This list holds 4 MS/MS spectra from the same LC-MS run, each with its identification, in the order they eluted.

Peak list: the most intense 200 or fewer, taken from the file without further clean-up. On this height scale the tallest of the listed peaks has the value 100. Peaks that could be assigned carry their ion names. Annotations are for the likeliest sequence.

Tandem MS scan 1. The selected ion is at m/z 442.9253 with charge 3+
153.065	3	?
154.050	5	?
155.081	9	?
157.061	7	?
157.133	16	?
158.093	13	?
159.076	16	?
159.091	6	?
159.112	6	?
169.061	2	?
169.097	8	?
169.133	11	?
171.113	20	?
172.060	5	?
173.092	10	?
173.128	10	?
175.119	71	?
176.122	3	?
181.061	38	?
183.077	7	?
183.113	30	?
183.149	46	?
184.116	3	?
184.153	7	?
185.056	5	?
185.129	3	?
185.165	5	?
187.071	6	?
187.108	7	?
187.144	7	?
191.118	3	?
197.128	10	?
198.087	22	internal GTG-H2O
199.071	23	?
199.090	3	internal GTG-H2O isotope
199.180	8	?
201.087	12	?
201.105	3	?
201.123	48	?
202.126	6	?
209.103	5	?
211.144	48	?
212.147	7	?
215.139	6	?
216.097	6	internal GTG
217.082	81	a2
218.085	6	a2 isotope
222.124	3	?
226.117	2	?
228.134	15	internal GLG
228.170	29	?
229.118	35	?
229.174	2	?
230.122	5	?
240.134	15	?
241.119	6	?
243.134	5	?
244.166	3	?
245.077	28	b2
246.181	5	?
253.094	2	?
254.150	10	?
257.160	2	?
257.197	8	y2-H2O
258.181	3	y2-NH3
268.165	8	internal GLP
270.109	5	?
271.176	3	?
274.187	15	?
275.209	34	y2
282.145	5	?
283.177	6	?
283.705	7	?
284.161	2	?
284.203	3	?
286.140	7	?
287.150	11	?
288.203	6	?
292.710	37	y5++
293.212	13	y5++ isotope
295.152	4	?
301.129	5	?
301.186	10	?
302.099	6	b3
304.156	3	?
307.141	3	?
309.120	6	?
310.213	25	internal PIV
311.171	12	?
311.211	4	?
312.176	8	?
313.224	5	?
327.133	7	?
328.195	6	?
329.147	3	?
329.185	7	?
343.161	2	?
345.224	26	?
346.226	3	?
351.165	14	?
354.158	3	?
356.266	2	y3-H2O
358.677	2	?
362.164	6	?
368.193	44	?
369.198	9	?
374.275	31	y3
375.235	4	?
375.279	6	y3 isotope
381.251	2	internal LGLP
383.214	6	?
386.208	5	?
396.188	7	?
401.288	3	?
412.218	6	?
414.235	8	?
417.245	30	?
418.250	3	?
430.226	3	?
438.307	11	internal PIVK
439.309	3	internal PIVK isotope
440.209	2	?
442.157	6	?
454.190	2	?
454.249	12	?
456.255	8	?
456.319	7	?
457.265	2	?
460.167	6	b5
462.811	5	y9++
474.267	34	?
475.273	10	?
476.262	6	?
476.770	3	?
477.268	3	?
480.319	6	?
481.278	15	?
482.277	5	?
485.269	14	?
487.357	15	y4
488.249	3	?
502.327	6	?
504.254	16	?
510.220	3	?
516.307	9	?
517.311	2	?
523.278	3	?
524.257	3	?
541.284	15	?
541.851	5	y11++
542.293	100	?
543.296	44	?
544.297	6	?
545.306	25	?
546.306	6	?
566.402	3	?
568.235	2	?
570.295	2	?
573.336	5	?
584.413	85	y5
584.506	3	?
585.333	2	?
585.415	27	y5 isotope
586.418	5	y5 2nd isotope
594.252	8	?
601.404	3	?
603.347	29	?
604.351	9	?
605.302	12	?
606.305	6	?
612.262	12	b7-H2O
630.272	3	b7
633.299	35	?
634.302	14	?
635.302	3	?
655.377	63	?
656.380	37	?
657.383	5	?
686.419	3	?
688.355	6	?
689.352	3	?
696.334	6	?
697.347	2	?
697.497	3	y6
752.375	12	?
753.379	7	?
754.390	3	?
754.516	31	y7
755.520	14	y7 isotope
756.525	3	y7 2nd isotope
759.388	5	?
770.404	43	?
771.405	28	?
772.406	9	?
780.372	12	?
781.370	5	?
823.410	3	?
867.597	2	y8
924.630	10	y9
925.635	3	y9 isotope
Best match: DEGTGLGLPIVKK
Certainty: almost certain, 99%
Precursor neutral mass: 1325.754 Da
Likely interfering peptide: FRAEEFAEAVR, 3+, precursor 442.23. Ions: y1 175.119, y2 274.187, y3 345.224, y4 474.267, b4 504.254, y5 545.306, b5 633.299, b6 780.372

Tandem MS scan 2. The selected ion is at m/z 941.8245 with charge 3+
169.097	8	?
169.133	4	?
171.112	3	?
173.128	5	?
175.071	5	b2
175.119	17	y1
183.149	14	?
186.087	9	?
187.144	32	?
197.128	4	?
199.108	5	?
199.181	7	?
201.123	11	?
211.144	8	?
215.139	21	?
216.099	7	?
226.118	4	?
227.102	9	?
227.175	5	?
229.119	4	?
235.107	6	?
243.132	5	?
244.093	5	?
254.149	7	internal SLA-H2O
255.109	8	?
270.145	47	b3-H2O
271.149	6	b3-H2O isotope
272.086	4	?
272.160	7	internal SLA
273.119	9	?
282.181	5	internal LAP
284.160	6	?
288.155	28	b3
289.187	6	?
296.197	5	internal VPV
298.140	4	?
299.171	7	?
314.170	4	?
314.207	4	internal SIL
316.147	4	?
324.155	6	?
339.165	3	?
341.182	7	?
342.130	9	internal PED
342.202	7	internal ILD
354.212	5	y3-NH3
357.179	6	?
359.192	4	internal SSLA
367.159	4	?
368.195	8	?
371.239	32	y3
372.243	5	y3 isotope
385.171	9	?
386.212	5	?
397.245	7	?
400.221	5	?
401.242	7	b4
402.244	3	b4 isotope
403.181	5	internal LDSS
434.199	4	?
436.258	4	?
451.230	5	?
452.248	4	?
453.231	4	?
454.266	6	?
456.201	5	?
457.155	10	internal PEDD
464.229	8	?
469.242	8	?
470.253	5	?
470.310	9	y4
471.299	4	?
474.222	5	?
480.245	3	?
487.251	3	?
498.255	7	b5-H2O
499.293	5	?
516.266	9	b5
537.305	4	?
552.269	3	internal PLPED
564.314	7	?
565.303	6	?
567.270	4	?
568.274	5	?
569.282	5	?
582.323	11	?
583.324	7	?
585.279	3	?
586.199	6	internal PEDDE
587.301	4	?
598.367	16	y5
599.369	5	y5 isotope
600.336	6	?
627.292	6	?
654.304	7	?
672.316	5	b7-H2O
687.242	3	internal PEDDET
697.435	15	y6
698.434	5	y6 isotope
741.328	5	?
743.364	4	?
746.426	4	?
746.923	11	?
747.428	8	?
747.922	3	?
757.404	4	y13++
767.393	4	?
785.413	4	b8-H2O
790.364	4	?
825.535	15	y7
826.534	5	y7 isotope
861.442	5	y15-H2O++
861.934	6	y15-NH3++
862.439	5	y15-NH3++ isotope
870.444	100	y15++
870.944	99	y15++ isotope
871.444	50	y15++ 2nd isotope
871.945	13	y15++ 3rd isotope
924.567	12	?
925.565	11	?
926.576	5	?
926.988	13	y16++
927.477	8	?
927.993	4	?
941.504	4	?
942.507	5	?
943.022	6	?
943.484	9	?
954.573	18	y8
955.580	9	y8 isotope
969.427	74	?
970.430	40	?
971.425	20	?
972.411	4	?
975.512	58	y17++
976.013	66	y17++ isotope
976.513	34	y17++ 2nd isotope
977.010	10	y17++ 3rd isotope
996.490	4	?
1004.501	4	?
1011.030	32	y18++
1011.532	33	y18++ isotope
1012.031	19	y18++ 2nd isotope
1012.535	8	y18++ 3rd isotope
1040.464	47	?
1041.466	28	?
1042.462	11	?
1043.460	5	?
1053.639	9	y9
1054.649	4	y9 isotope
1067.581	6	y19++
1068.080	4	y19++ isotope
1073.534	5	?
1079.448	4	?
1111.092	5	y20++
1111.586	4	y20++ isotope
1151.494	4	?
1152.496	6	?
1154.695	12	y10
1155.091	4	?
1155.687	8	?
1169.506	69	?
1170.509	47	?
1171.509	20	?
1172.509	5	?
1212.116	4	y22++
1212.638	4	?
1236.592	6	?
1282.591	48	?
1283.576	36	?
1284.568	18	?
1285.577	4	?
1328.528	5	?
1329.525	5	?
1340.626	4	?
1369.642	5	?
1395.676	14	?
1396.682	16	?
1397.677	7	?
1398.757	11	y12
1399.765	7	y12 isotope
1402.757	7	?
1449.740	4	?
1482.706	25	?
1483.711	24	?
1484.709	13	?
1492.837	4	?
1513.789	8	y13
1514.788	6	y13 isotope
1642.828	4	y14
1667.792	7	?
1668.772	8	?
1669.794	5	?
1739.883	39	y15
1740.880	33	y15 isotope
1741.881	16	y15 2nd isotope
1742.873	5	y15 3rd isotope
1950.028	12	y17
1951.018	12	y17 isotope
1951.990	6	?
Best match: SSILDSSLAPLPEDDETVEKVQVPVR
Certainty: almost certain, 99%
Precursor neutral mass: 2822.452 Da

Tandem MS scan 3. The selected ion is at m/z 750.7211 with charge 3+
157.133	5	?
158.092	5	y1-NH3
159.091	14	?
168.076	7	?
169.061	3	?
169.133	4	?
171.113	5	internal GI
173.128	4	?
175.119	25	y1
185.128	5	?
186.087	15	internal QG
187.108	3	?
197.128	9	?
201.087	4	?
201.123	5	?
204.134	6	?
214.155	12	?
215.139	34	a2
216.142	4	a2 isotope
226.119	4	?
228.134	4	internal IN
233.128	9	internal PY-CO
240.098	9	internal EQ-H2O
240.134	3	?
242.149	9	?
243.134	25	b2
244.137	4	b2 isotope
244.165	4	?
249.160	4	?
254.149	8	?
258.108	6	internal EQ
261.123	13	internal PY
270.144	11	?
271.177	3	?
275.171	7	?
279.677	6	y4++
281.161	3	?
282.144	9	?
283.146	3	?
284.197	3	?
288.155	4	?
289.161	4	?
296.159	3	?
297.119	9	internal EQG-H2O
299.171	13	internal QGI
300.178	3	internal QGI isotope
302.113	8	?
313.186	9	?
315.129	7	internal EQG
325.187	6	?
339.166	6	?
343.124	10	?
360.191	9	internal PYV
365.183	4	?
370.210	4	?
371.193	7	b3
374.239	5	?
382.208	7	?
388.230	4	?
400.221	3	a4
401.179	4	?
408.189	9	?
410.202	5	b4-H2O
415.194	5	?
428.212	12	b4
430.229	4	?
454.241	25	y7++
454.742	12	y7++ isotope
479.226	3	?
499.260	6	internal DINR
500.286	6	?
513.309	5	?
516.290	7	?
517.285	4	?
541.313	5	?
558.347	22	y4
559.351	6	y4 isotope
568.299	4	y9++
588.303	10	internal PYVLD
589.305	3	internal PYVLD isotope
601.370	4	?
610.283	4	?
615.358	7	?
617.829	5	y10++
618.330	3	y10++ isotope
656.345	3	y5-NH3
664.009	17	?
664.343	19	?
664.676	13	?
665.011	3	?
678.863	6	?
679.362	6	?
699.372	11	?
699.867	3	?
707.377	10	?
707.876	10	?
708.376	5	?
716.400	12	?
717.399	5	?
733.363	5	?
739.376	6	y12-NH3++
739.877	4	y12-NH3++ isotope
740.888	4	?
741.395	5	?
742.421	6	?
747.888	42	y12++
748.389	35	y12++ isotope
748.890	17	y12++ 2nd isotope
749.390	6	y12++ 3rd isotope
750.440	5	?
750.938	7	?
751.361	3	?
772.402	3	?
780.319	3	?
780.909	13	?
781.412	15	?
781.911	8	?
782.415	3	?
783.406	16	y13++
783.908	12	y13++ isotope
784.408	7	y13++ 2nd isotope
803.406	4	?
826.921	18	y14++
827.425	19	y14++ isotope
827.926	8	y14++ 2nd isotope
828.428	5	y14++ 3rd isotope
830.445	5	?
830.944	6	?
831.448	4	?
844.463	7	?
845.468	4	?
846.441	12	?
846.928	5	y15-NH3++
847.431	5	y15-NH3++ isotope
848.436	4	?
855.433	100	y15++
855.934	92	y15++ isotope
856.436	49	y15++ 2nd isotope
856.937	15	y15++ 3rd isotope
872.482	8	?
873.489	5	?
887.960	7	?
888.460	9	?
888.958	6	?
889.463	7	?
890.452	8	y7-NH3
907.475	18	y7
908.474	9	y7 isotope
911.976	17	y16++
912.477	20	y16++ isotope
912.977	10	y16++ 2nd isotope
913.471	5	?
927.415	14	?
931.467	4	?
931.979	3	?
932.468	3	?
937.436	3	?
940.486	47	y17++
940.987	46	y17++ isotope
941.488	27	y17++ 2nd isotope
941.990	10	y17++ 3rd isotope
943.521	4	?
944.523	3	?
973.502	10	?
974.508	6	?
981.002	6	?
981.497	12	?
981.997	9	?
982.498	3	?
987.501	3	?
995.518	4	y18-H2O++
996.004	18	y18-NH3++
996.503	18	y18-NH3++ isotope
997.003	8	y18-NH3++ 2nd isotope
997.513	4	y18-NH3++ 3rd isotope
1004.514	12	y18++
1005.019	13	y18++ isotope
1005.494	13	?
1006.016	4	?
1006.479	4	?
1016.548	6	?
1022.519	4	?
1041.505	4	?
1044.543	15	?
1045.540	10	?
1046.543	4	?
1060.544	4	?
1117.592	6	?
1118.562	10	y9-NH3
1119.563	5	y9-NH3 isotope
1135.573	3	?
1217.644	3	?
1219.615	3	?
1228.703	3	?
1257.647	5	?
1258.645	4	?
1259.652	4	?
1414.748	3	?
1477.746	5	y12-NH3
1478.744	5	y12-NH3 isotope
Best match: LEQGIGSAPYVLDSFDINRR
Certainty: almost certain, 99%
Precursor neutral mass: 2249.141 Da

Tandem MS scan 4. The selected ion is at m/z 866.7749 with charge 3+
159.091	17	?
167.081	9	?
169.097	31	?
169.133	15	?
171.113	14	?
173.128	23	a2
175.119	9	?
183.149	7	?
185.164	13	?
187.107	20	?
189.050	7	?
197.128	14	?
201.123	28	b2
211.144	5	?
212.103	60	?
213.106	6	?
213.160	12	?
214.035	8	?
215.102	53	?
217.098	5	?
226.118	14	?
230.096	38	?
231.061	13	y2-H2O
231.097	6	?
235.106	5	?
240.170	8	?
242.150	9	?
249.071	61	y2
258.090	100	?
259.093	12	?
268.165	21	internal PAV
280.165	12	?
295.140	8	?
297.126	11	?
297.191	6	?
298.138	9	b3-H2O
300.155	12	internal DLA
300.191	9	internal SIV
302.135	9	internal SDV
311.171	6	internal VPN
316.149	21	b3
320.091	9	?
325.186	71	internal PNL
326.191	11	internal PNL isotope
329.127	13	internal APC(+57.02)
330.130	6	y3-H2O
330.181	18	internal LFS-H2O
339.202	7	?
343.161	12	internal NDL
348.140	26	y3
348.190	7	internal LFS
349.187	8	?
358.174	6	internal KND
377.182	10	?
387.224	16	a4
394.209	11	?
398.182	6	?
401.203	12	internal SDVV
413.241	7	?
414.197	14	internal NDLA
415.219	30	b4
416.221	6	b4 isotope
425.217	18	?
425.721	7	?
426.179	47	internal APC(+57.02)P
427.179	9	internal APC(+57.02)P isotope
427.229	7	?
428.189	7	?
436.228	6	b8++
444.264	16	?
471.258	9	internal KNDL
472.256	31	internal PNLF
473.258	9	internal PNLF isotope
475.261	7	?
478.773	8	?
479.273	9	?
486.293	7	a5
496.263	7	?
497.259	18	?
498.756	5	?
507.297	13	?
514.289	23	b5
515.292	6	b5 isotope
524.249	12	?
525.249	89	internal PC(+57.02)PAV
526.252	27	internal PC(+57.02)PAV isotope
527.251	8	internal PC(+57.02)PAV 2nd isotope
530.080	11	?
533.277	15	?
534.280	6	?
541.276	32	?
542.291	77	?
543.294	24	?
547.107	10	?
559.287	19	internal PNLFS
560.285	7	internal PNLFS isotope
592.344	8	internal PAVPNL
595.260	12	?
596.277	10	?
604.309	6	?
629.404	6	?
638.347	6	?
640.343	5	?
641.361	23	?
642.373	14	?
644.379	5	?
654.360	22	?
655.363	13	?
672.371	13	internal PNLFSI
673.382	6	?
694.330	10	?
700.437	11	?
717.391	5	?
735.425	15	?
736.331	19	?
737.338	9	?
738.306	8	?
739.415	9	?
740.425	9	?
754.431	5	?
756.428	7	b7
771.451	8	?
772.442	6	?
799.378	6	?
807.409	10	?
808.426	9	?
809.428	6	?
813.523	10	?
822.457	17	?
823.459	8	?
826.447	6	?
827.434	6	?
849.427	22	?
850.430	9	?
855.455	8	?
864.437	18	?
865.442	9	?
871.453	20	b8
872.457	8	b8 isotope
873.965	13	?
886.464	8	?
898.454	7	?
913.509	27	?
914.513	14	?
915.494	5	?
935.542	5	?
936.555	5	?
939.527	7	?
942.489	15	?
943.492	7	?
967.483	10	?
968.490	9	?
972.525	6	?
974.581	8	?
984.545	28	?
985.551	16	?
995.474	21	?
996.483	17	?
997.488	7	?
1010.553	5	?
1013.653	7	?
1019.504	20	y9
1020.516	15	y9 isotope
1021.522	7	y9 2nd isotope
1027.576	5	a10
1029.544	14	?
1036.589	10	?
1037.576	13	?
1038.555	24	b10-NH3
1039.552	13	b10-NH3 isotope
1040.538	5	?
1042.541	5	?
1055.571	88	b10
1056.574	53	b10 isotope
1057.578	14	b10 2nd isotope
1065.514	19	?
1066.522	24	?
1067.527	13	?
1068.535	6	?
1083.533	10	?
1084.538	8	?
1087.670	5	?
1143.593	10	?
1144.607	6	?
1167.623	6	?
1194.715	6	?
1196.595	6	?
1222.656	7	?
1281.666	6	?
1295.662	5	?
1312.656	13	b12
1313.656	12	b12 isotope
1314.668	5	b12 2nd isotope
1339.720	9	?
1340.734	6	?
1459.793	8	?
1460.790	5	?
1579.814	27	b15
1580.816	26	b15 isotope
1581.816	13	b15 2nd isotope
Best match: LSDVVKNDLAPC(+57.02)PAVPNLFSIVDD
Certainty: almost certain, 99%
Precursor neutral mass: 2597.303 Da

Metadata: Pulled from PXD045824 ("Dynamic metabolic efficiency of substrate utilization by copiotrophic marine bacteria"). The study covers Alteromonas macleodii and Ruegeria pomeroyi DSS-3. Sample details: strain: DSS-3; material: cells; medium: glucose + acetate. Cleaved with trypsin. Source instrument: Orbitrap Fusion.